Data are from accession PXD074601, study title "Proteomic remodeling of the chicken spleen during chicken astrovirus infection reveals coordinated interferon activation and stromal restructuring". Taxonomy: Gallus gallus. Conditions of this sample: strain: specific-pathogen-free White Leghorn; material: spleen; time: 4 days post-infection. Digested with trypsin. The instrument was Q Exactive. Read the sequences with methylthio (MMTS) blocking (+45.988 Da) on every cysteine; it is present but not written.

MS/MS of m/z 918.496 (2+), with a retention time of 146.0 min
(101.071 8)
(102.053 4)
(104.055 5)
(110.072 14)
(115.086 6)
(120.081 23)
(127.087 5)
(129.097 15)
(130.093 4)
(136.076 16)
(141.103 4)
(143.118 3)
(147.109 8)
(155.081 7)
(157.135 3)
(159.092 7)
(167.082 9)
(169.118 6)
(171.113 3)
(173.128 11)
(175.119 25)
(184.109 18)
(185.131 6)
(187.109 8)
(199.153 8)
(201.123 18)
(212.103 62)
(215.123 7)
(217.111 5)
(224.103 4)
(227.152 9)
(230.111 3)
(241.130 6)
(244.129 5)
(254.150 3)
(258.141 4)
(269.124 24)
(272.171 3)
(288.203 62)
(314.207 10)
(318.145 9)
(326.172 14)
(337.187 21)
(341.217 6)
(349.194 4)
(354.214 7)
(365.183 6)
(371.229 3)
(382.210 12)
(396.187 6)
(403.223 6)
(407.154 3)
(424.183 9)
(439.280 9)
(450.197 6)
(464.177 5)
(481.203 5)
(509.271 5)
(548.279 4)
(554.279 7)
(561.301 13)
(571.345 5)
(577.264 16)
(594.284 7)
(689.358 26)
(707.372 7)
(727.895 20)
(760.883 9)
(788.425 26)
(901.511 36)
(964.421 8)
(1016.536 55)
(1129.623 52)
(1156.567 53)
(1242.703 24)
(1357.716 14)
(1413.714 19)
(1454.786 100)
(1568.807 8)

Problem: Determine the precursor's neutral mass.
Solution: From (m/z − 1.00728) × 2 we get 1834.977 Da.

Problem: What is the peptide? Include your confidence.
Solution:
1) LGPNPDLLDLVQSADIR [near certain, 99%]

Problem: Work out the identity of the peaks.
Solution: 101.071 (immonium Q); 127.087 (GP-28 internal); 143.118 (a2); 155.081 (GP internal); 171.113 (b2); 175.119 (y1); 184.109 (PN-28 internal); 212.103 (PN internal); 269.124 (GPN internal); 288.203 (y2); 326.172 (PDL internal); 341.217 (LVQ internal); 354.214 (a4); 365.183 (b4-17); 382.210 (b4); 424.183 (PNPD internal); 554.279 (PDLLD internal); 561.301 (y5); 577.264 (b6-17); 594.284 (b6); 689.358 (y6); 707.372 (b7); 727.895 (y13^2); 788.425 (y7); 901.511 (y8); 1016.536 (y9); 1129.623 (y10); 1242.703 (y11); 1357.716 (y12); 1454.786 (y13)

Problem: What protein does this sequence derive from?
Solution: Synaptopodin (SYNPO, A0A8V0YQQ2), residues 581 to 597.

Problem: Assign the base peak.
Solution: The peak at m/z 1454.786 is assigned to y13, which represents the last 13 residues (PDLLDLVQSADIR), charge 1+.

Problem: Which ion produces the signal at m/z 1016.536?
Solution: The peak at m/z 1016.536 is the ion y9, which here means the last 9 residues (DLVQSADIR), charge 1+.

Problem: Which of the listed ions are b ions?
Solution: b2, b4, b6 and b7.